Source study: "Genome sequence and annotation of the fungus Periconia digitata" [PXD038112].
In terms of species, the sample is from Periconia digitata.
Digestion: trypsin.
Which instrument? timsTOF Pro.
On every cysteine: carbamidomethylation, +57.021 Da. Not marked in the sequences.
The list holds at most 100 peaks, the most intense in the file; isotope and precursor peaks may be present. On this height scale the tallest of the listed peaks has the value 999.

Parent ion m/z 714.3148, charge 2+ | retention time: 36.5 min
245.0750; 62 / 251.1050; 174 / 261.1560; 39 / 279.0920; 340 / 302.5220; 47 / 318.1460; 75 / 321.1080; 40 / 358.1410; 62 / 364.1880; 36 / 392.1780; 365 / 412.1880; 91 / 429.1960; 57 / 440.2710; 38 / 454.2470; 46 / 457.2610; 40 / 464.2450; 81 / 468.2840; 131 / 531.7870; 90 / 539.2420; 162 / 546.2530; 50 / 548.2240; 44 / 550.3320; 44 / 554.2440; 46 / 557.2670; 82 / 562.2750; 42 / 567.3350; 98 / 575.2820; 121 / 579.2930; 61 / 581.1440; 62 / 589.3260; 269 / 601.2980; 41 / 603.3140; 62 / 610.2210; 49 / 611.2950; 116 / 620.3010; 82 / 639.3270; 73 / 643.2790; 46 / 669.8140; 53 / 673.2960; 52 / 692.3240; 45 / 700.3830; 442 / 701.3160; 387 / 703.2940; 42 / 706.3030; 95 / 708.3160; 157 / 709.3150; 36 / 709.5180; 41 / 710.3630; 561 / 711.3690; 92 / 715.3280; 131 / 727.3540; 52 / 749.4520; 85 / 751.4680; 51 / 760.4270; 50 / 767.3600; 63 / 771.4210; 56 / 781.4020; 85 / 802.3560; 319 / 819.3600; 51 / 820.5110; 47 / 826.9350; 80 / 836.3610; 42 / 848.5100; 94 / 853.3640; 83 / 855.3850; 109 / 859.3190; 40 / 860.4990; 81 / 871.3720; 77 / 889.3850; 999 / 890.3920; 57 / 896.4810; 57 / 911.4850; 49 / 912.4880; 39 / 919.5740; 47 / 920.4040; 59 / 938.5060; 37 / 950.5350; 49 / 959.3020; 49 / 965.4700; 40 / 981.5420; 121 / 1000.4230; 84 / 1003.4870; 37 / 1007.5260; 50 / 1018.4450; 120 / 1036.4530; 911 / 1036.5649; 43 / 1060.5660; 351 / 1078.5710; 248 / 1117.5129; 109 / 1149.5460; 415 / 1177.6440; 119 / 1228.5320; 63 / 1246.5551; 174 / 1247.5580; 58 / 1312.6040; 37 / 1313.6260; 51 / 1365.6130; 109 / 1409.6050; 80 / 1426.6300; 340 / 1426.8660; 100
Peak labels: 554.2440 [y4] | 701.3160 [y5] | 802.3560 [y6] | 889.3850 [y7] | 1036.4530 [y8] | 1149.5460 [y9] | 575.2820 [y9++] | 1312.6040 [y10] | 279.0920 [b2] | 392.1780 [b3] | 539.2420 [b4] | 1117.5129 [b9] | 1246.5551 [b10] | 871.3720 [y7-H2O] | 1018.4450 [y8-H2O] | 1228.5320 [b10-H2O] | 251.1050 [a2] | 364.1880 [a3] | 245.0750 [int(DE)] | 261.1560 [int(LF)] | 464.2450 [int(STFK)] | 890.3920 [y7 M+1] | 1247.5580 [b10 M+1]
Peptide candidates:
1) DYLFSTFKDEY, confident
PTMs: none
Calculated mass: 1426.6293 Da
Error: -10.0 ppm
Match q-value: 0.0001
Protein: CAP20-like protein (PDIGIT_LOCUS8501, A0A9W4XNX9)
Peptide ends: one end was not made by the enzyme